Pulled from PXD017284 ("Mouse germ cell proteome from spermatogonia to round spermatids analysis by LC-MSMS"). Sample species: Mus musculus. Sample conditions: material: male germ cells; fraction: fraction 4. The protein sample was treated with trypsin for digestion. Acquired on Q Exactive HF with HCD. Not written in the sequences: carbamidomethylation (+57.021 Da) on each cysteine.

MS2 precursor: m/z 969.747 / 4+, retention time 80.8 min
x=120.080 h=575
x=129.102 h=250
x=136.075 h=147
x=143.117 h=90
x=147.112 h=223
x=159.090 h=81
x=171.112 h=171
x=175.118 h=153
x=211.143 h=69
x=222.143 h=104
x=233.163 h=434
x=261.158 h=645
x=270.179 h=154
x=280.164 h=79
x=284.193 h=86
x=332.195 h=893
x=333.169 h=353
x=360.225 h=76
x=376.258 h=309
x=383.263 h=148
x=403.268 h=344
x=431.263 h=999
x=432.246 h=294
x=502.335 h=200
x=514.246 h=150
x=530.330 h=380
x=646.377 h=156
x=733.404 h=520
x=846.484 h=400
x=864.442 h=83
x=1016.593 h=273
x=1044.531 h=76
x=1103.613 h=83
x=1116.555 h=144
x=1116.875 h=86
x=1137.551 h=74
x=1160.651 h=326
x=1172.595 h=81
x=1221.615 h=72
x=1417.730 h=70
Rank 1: FLAVVPSLTDSSESVSGQRPNTSVEQGSGLLSTLVGEK [0.90]
Modifications: none; Calculated mass: 3874.9800 Da; Share of listed intensity explained: 85%; From protein: WD repeat and FYVE domain-containing protein 3 (Wdfy3, Q6VNB8); Organism: Mus musculus
Annotation:
120.08,immonium F
129.10,y(1)-H2O
143.12,int(AV-CO)
147.11,y(1)
171.11,int(AV)
233.16,a(2)
261.16,b(2)
270.18,int(AVV)
284.19,int(LAV)
332.20,b(3)
333.17,y(3)
383.26,int(LAVV)
403.27,a(4)
431.26,b(4)
432.25,y(4)
502.34,a(5)
514.25,int(PSLTD)
530.33,b(5)
646.38,y(6)
733.40,y(7)
846.48,y(8)
1016.59,y(10)
1103.61,y(11)
1160.65,y(12)
1172.60,y(23) 2+
1221.62,b(24)-NH3 2+
1417.73,y(14)